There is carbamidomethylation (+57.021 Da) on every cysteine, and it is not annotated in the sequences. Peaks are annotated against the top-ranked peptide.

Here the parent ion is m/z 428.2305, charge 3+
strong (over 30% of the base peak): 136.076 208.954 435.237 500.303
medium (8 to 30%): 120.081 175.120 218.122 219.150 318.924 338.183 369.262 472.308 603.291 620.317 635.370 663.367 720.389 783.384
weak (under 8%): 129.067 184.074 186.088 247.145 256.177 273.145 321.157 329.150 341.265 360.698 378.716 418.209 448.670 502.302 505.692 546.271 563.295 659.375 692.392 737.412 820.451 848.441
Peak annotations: 136.08 immonium Y, 175.12 y(1), 186.09 GQ internal, 218.12 y(3)++, 256.18 b(2), 321.16 y(2)-NH3, 338.18 y(2), 341.27 a(3), 360.70 b(6)++, 369.26 b(3), 418.21 y(3)-NH3, 435.24 y(3), 472.31 a(4), 500.30 b(4), 546.27 y(4)-NH3, 563.30 y(4), 603.29 y(5)-NH3, 620.32 y(5), 635.37 a(5), 663.37 b(5), 692.39 a(6), 720.39 b(6), 783.38 y(6), 820.45 a(7), 848.44 b(7)
Hits:
* RVLMYGQPYR | almost certain
Molecular formula: C58H91N17O14S
Theoretical neutral mass: 1281.6652 Da
Precursor mass error: +3.5 ppm
Matched intensity: 79%
Backbone bonds with an ion: 8 of 9
From protein: Seipin (BSCL2, Q96G97)
Neutral mass: 1281.670 Da
Order taken from the database: R1-V2

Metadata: The analysed material came from Homo sapiens. For these spectra the fragmentation method was HCD.